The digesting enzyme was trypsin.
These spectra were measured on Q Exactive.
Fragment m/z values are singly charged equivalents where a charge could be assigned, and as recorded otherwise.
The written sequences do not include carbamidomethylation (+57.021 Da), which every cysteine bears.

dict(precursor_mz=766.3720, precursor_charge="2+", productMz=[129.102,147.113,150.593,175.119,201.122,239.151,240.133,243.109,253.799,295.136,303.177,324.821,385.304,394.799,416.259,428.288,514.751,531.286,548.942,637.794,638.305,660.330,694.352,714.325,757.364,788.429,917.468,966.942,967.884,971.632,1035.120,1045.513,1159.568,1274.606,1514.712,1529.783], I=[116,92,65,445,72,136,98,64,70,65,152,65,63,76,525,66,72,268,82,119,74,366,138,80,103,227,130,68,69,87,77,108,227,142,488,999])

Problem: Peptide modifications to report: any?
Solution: None to report.

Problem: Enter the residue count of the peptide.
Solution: Residue count: 13.

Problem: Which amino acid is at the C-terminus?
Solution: Arginine, R.

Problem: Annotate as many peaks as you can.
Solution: [(175.119, "y_1"), (201.122, "int(SL)"), (240.133, "b_3-H2O"), (243.109, "int(NQ)"), (303.177, "y_2"), (416.259, "y_3"), (514.751, "y_8-NH3^2"), (531.286, "y_4"), (637.794, "y_10^2"), (660.330, "y_5"), (694.352, "y_11^2"), (757.364, "p-H2O^2"), (788.429, "y_6"), (917.468, "y_7"), (1045.513, "y_8"), (1159.568, "y_9"), (1274.606, "y_10")]

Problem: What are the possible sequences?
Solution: GSLDNQEKEDIQR
Chance of being right: 0.99

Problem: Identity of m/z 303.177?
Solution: It is y_2 at m/z 303.177: the last 2 residues (QR), charge 1+.

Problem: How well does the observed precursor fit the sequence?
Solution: Theoretical m/z 766.3710; mass error +1.3 ppm.